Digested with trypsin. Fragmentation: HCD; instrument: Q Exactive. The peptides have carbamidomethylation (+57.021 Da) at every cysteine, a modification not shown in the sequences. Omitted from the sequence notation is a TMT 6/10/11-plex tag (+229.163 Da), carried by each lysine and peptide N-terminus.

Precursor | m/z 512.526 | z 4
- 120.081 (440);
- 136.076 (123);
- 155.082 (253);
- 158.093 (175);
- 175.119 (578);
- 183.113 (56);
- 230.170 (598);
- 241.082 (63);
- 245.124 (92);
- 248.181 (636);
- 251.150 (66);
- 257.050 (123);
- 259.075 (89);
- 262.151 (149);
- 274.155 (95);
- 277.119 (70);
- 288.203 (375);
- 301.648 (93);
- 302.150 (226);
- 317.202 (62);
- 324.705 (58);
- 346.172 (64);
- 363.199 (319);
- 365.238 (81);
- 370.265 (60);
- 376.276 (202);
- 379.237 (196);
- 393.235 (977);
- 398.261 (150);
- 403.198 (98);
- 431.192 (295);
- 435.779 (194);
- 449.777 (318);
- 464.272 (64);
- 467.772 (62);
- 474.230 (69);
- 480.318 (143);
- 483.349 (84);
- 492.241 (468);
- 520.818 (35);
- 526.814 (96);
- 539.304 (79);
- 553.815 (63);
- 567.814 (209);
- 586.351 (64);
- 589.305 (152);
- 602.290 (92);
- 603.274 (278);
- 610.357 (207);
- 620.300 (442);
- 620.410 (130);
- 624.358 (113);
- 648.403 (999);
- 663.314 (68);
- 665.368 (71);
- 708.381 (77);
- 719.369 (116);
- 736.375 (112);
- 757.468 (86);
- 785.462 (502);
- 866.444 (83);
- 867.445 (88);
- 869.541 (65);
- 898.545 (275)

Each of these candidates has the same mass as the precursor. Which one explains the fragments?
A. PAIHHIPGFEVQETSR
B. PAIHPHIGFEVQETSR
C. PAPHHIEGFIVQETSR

A: PAIHHIPGFEVQETSR. Matched b and y ions: 14 for A, 10 for B and 8 for C.

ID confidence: firm
Peak assignments:
- F immonium, 120.081
- internal PG, 155.082
- y1-NH3, 158.093
- y1, 175.119
- whole tag, 230.170
- y2-NH3, 245.124
- internal IH, 251.150
- y2, 262.151
- internal FE, 277.119
- y5-H2O^2+, 301.648
- internal PGF, 302.150
- b4^2+, 324.705
- y3-NH3, 346.172
- y3, 363.199
- a2, 370.265
- b5^2+, 393.235
- b2, 398.261
- internal PGFE, 431.192
- b6^2+, 449.777
- y4-H2O, 474.230
- a3, 483.349
- y4, 492.241
- b8^2+, 526.814
- y5-H2O, 602.290
- y5-NH3, 603.274
- y5, 620.300
- a4, 620.410
- b4, 648.403
- y6, 719.369
- a5, 757.468
- b5, 785.462
- b6, 898.545